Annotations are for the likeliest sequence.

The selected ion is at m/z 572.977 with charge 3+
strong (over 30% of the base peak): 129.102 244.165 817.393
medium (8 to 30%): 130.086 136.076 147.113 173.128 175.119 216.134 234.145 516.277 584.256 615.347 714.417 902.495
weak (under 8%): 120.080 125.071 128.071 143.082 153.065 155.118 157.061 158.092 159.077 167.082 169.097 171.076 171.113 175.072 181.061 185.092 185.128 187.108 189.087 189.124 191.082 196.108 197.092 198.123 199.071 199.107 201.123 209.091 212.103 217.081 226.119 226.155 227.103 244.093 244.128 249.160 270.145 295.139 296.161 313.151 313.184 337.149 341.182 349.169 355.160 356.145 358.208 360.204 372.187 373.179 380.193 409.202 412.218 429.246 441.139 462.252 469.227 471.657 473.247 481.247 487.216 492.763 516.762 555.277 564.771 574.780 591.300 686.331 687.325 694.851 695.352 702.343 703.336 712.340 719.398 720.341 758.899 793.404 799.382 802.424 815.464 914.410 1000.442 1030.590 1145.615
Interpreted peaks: 147.113 y1 +K | 244.165 y2 +P | 358.208 y3 +N | 429.246 y4 +A | 516.277 y5 +S | 615.347 y6 +V | 714.417 y7 +V | 815.464 y8 +T | 902.495 y9 +S | 1030.590 y10 +K | 1145.615 y11 +N(+0.98) | 694.851 y13^2 +NE | 758.899 y14^2 +K | 802.424 y15^2 +S | 201.123 b2 +IS | 687.325 b6 | 129.102 y1-H2O | 130.086 y1-NH3 | 226.155 y2-H2O | 341.182 y3-NH3 | 412.218 y4-NH3 | 555.277 b5-NH3 | 173.128 a2 | 372.187 internal KNE | 487.216 internal KNEN(+0.98) | 695.352 y13^2 M+1
Peptide matches:
1) ISKNEN(+0.98)KSTVVSANPK	0.80
2) ISKN(+0.98)ENKSTVVSANPK	0.15
The peaks do not settle the modification site.
Protein: Serine/threonine-protein kinase HRK1 (HRK1, Q08732); Species: Saccharomyces cerevisiae

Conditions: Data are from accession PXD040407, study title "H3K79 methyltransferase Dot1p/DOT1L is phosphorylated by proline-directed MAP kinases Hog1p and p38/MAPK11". The sample originates from Saccharomyces cerevisiae. Sample conditions: material: purified Dot1p protein (gel band). The protease here was trypsin. The experiment used Q Exactive HF as its mass spectrometer.